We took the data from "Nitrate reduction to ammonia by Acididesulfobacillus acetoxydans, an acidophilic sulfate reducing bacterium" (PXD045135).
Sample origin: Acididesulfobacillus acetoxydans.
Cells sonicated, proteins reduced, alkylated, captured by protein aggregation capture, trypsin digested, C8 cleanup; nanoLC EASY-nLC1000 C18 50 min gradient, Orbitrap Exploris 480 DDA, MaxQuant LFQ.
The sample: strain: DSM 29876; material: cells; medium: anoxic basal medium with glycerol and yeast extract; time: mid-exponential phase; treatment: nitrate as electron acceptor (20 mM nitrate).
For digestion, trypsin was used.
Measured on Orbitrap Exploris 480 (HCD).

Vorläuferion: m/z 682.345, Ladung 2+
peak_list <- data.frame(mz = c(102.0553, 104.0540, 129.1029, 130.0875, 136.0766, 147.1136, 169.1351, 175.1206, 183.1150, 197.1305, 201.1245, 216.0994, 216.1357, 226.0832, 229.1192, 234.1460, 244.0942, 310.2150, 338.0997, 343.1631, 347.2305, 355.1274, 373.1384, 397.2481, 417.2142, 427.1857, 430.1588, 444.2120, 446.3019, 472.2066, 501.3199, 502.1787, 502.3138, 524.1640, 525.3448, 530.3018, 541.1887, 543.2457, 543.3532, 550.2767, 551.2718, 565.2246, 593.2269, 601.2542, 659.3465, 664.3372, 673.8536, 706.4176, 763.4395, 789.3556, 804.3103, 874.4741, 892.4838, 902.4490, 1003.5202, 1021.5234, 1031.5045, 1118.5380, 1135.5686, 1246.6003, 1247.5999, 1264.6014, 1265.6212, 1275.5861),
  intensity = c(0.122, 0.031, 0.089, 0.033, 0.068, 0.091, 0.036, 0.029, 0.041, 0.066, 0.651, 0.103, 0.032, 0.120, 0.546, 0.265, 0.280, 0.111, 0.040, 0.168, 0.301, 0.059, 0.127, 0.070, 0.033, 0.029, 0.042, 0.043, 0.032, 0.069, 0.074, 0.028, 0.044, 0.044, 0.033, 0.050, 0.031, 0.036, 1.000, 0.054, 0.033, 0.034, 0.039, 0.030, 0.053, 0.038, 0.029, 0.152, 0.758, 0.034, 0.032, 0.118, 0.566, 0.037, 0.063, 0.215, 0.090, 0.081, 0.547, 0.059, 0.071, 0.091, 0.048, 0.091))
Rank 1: VENEEGYPVLSK
Confidence: firm
Mods: none; Matched intensity: 88%; Cleavages seen: 11 of 11; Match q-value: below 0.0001; Organism: Acididesulfobacillus acetoxydans; Measured neutral mass: 1362.675 Da
Peak assignments: 102.0553 [Imm-E]; 129.1029 [y1-18]; 130.0875 [y1-17]; 136.0766 [Imm-Y]; 147.1136 [y1]; 169.1351 [PV-28 internal]; 197.1305 [PV internal]; 201.1245 [a2]; 216.0994 [EN-28 internal]; 216.1357 [y2-18]; 226.0832 [EN-18 internal]; 229.1192 [b2]; 234.1460 [y2]; 244.0942 [EN internal]; 310.2150 [PVL internal]; 343.1631 [b3]; 347.2305 [y3]; 355.1274 [ENE-18 internal]; 373.1384 [ENE internal]; 397.2481 [PVLS internal]; 417.2142 [GYPV internal]; 430.1588 [NEEG internal]; 444.2120 [a4]; 446.3019 [y4]; 472.2066 [b4]; 502.1787 [ENEE internal]; 525.3448 [y5-18]; 543.3532 [y5]; 601.2542 [b5]; 706.4176 [y6]; 763.4395 [y7]; 804.3103 [b7-17]; 874.4741 [y8-18]; 892.4838 [y8]; 1003.5202 [y9-18]; 1021.5234 [y9]; 1118.5380 [y10-17]; 1135.5686 [y10]; 1246.6003 [y11-18]; 1247.5999 [y11-18 iso1]; 1264.6014 [y11]